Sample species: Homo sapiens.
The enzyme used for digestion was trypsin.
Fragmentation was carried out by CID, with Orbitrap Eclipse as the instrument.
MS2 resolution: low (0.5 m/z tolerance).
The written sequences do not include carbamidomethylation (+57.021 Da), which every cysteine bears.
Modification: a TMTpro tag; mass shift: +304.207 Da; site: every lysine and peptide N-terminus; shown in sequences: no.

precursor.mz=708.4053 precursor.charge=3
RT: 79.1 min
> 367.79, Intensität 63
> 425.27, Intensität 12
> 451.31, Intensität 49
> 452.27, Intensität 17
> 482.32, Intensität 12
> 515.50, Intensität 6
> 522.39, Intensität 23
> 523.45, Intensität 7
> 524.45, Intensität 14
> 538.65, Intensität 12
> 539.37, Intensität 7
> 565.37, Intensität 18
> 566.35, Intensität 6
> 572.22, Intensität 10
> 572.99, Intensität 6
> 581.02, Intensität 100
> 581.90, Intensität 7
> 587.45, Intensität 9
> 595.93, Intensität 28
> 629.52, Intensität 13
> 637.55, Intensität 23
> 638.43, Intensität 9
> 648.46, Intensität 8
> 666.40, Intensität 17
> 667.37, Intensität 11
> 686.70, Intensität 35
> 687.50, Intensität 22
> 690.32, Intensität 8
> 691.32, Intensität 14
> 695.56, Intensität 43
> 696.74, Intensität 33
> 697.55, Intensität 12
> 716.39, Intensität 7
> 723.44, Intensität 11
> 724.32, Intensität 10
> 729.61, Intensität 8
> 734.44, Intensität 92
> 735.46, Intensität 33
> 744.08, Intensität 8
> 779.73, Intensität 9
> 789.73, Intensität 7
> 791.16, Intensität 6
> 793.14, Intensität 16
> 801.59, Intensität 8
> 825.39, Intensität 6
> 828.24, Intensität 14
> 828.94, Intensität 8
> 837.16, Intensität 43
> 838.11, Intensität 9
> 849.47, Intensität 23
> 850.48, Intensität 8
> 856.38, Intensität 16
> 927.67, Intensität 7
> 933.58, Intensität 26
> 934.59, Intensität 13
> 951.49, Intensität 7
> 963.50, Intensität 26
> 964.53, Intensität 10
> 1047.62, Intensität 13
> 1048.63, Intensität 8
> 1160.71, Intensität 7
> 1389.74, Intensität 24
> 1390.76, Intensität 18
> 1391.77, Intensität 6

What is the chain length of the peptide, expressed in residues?
14 residues.

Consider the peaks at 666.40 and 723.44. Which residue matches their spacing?
The observed gap, 57.04, agrees with the residue mass of glycine (G), 57.02.

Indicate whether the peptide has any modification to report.
No, none to report.

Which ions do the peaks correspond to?
- y1 +K, 451.31
- y2 +A, 522.39
- y4 +PD, 734.44
- y4++, 367.79
- y5 +D, 849.47
- y5++, 425.27
- y6 +N, 963.50
- y6++, 482.32
- y7++ +L, 538.65
- y8++ +N, 595.93
- y11++ +GPL, 729.61
- y12++ +T, 779.73
- b2 +FL, 565.37
- b3 +T, 666.40
- b4 +G, 723.44
- b6 +PL, 933.58
- b7 +N, 1047.62
- b7++, 524.45
- b8 +L, 1160.71
- b8++, 581.02
- b10 +ND, 1389.74
- b10++, 695.56
- b11++ +P, 744.08
- b12++ +D, 801.59
- b13++ +A, 837.16
- y4-H2O, 716.39
- b3-H2O, 648.46
- b7-H2O++, 515.50
- b10-H2O++, 686.70
- y2 isotope, 523.45
- b2 isotope, 566.35
- y4 isotope, 735.46
- y5 isotope, 850.48
- b6 isotope, 934.59
- y6 isotope, 964.53
- b7 isotope, 1048.63
- b10 isotope, 1390.76

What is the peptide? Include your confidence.
1. FLTGPLNLNDPDAK | near certain, 99%

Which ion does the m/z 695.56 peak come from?
You are looking at b10++ at m/z 695.56, which corresponds to the first 10 residues (FLTGPLNLND), charge 2+.

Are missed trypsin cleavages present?
No missed cleavages.

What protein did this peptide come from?
Vacuolar fusion protein CCZ1 homolog (CCZ1, P86791), residues 282 to 295.

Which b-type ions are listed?
b2, b3, b4, b6, b7, b8, b10, b11, b12 and b13.